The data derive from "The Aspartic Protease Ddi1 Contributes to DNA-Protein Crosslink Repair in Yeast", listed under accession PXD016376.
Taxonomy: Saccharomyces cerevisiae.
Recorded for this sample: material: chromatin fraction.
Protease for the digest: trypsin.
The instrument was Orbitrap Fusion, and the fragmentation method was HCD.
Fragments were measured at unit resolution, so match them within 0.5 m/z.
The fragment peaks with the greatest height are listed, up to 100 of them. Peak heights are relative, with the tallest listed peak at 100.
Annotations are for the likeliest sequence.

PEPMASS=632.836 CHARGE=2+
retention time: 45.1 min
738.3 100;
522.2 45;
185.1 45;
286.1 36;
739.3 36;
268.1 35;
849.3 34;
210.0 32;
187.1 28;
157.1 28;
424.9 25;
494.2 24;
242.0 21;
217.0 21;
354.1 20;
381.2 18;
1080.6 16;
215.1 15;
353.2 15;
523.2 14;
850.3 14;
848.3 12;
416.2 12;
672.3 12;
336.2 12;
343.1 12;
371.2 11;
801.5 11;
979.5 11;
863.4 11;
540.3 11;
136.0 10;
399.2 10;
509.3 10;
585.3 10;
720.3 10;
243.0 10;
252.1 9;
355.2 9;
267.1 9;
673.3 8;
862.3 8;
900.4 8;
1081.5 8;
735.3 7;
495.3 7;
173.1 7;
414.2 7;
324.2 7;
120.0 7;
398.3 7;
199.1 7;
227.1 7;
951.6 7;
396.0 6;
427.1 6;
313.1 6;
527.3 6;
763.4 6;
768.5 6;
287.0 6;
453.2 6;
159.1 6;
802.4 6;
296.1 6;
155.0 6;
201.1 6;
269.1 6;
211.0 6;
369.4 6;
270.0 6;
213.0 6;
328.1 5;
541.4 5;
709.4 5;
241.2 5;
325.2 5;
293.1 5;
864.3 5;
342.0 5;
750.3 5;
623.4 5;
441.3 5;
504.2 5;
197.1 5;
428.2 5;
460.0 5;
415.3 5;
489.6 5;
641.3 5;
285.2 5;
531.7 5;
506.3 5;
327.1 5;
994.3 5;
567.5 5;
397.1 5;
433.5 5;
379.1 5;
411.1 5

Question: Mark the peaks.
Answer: y6 at 738.3, y4-H2O at 522.2, b2 at 185.1, b3 at 286.1, y6 isotope at 739.3, b3-H2O at 268.1, y7-NH3 at 849.3, a2 at 157.1, y2 at 217.0, y3 at 354.1, b4-H2O at 381.2, y9 at 1080.6, y4-H2O isotope at 523.2, y7-NH3 isotope at 850.3, y7-H2O at 848.3, y3-H2O at 336.2, a4 at 371.2, y8 at 979.5, y4 at 540.3, b4 at 399.2, b5-H2O at 509.3, y6-H2O at 720.3, y9 isotope at 1081.5, y1 at 120.0, y2-H2O at 199.1, b5 at 527.3, immonium W at 159.1, y5 at 641.3

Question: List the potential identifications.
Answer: LATLQPTWHPT, probability 0.99

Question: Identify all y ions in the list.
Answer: y1, y2, y3, y4, y5, y6, y8 and y9.

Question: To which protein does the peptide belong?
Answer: Small COPII coat GTPase SAR1 (SAR1, P20606), residues 48 to 58.

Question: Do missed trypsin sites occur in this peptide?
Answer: No, none.